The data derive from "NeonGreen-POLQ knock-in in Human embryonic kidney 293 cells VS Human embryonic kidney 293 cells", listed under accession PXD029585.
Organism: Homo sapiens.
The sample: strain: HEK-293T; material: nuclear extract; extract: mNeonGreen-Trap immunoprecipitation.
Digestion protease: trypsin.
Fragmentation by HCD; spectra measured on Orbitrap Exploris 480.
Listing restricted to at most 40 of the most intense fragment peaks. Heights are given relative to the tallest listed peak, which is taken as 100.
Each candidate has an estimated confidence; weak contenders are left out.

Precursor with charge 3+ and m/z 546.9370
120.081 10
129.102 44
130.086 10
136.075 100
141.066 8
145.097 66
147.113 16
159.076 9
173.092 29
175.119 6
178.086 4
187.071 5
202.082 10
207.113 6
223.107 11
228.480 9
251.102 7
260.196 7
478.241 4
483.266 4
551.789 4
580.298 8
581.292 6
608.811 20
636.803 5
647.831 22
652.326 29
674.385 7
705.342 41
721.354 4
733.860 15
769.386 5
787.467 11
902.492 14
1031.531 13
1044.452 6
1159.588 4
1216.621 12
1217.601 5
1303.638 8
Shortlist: {"TAYSGGAEDLERELK": "99%"}
Modified residues: none
Elemental formula: C69H111N19O27
Theoretical neutral mass: 1637.7897 Da
Intensity explained: 74%
Backbone bonds with an ion: 12 of 14
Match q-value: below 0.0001
Source protein: RNA-binding motif protein, X-linked 2 (RBMX2, Q9Y388)
Labelled peaks:
m/z 136.075: immonium Y
m/z 145.097: a2
m/z 129.102: y1-H2O
m/z 173.092: b2
m/z 652.326: y12²⁺
m/z 608.811: y11²⁺
m/z 147.113: y1
m/z 733.860: y13²⁺
m/z 902.492: y7
m/z 1031.531: y8
m/z 1216.621: y11
m/z 223.107: int YS-CO
m/z 787.467: y6
m/z 130.086: y1-NH3
m/z 202.082: int SGG
m/z 1303.638: y12
m/z 580.298: y10²⁺
m/z 674.385: y5
m/z 260.196: y2
m/z 251.102: int YS
m/z 769.386: y14²⁺
m/z 551.789: y9²⁺
m/z 1159.588: y10